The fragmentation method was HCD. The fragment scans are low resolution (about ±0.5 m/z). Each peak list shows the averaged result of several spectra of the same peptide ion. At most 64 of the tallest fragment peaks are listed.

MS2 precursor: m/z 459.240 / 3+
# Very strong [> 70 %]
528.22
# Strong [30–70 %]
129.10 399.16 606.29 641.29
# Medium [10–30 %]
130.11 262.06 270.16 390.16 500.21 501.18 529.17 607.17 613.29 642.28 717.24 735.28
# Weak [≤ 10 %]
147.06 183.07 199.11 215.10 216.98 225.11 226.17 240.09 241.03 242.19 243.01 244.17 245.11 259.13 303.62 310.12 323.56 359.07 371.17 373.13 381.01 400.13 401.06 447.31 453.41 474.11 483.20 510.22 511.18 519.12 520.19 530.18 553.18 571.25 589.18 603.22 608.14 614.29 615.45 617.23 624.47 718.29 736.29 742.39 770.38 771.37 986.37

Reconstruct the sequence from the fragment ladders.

Precursor (3+) at m/z 459.240: neutral mass 1374.698 Da.

y series, read from the C-terminus, beginning at water plus a proton (19.018):
y1 147.06: +128.04 = K/Q
y2 262.06: +115.00 = D
y3 390.16: +128.10 = K/Q
y4 519.12: +128.96 = E
y5 606.29: +87.17 = S
y6 735.28: +128.99 = E
Final y -> MH+: 640.43 = a gap (residues unknown)

b ladder from the N-terminus, baseline proton = 1.007:
b2 270.16: +269.15 = possibly L/I + R (order not shown)
b3 399.16: +129.00 = E
b4 528.22: +129.06 = E
b5 641.29: +113.07 = L/I
b6 770.38: +129.09 = E
b8 986.37: +215.99 = possibly C + L/I, or D + T, or E + S (order not shown)
From the last b ion to the whole peptide (MH+, less water): 371.32 = a gap (residues unknown)

Together the steps give <269.15>EELESE(K/Q)D(K/Q), with each open stretch written as its mass. Each L may be isoleucine.

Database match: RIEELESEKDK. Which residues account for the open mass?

269.15 = RI (calculated 269.185)
Whole peptide: calculated 1374.699 Da, measured 1374.698.

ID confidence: near certain
Peak annotations: 147.06 = y1 | 262.06 = y2 | 390.16 = y3 | 519.12 = y4 | 606.29 = y5 | 303.62 = y5^2 | 735.28 = y6 | 270.16 = b2 | 399.16 = b3 | 528.22 = b4 | 641.29 = b5 | 770.38 = b6 | 986.37 = b8 | 615.45 = b10^2 | 244.17 = y2-H2O | 373.13 = y3-NH3 | 589.18 = y5-NH3 | 717.24 = y6-H2O | 359.07 = y6-H2O^2 | 510.22 = b4-H2O | 511.18 = b4-NH3 | 129.10 = a1 | 371.17 = a3 | 500.21 = a4 | 613.29 = a5 | 400.13 = b3 iso1 | 520.19 = y4 iso1 | 529.17 = b4 iso1 | 607.17 = y5 iso1 | 642.28 = b5 iso1 | 736.29 = y6 iso1 | 771.37 = b6 iso1